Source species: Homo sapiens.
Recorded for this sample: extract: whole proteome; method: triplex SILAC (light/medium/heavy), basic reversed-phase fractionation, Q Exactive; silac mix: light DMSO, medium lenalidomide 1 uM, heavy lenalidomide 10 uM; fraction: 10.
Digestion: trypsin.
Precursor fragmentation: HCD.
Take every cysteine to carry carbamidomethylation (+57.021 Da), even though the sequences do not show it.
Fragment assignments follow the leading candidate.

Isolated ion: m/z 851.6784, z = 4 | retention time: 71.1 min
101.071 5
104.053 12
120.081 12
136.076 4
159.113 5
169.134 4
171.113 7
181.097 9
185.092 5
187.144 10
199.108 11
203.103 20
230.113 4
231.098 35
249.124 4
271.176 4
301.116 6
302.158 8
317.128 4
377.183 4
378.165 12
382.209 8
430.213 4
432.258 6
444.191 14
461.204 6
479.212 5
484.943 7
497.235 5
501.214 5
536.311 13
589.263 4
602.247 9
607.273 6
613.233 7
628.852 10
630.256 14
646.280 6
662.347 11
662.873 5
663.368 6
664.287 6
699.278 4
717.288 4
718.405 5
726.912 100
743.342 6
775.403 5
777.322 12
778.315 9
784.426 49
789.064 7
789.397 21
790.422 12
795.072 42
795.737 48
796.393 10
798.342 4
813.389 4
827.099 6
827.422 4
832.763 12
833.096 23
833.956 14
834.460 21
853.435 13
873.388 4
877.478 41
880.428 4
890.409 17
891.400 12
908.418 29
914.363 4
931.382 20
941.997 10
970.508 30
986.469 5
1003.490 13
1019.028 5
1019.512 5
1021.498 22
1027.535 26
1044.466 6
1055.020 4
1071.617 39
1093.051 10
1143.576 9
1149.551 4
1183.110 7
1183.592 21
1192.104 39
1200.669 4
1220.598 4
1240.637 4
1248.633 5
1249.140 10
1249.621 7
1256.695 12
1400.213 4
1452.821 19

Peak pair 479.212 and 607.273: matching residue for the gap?
The peaks are 128.061 apart, matching glutamine (Q) with residue mass 128.059.

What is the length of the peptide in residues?
The peptide is 31 residues long.

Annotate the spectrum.
432.258 is y3 +ERK, 662.347 is y5 +TE, 1071.617 is y9, 536.311 is y9^2+, 1256.695 is y11 +GQ, 628.852 is y11^2+, 1452.821 is y13 +PV, 726.912 is y13^2+, 484.943 is y13^3+, 784.426 is y14^2+ +D, 833.956 is y15^2+ +V, 877.478 is y16^2+ +S, 941.997 is y17^2+ +E, 970.508 is y18^2+ +G, 1027.535 is y19^2+ +N, 1093.051 is y20^2+ +M, 1143.576 is y21^2+ +T, 1192.104 is y22^2+ +P, 795.072 is y22^3+, 1248.633 is y23^2+ +L, 832.763 is y23^3+, 231.098 is b2 +TE, 378.165 is b3 +F, 479.212 is b4 +T, 607.273 is b5 +Q, 664.287 is b6 +G, 908.418 is b8 +MI, 1021.498 is b9 +L, 718.405 is y13-NH3^2+, 1019.028 is y19-NH3^2+, 1183.592 is y22-NH3^2+, 461.204 is b4-H2O, 589.263 is b5-H2O, 646.280 is b6-H2O, 777.322 is b7-H2O, 778.315 is b7-NH3, 890.409 is b8-H2O, 891.400 is b8-NH3, 1003.490 is b9-H2O, 203.103 is a2, 880.428 is a8, 171.113 is internal PT-CO, 181.097 is internal PT-H2O, 199.108 is internal PT, 230.113 is internal TQ, 249.124 is internal FT, 301.116 is internal NGE, 317.128 is internal QGM, 377.183 is internal FTQ, 382.209 is internal PVGQ, 430.213 is internal QGMI, 444.191 is internal PTMN, 501.214 is internal PTMNG, 630.256 is internal PTMNGE, 101.071 is imm(Q), 104.053 is imm(M), 120.081 is imm(F), 833.096 is y23^3+ isotope, 834.460 is y15^2+ isotope, 1249.140 is y23^2+ isotope

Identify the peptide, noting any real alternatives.
1. TEFTQGMILPTMNGESVDPVGQPALKTEERK (near certain, 99%)

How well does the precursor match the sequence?
The error is +1.3 ppm relative to the theoretical m/z of 851.6773.

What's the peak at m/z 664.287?
That's b6 at m/z 664.287, in other words the first 6 residues (TEFTQG), charge 1+.

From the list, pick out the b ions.
b2, b3, b4, b5, b6, b8 and b9.